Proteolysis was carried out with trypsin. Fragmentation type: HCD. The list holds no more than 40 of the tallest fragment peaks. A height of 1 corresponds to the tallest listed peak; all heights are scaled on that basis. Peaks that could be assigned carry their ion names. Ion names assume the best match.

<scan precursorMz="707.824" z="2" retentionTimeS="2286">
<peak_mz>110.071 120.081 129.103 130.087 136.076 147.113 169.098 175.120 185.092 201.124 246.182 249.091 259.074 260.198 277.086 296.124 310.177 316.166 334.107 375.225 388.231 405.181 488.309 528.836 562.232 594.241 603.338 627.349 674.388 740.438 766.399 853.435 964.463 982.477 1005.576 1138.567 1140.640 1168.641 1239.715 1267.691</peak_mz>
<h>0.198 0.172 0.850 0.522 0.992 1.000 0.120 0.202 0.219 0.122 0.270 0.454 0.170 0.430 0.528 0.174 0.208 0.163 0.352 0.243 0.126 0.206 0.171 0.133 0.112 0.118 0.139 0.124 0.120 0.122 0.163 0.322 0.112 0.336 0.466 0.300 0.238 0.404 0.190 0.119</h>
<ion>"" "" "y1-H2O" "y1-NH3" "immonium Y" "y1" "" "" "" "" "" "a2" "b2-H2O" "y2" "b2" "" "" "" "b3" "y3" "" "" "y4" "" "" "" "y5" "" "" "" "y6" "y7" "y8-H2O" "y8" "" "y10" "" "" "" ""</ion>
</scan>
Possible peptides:
- M[+15.9949]EGVESYDIDIK (prob. 99%)
Monoisotopic mass: 1413.6334 Da
Explained intensity: 62%
Bonds covered: 10 of 11
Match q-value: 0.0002
Order taken from the database: M1-E2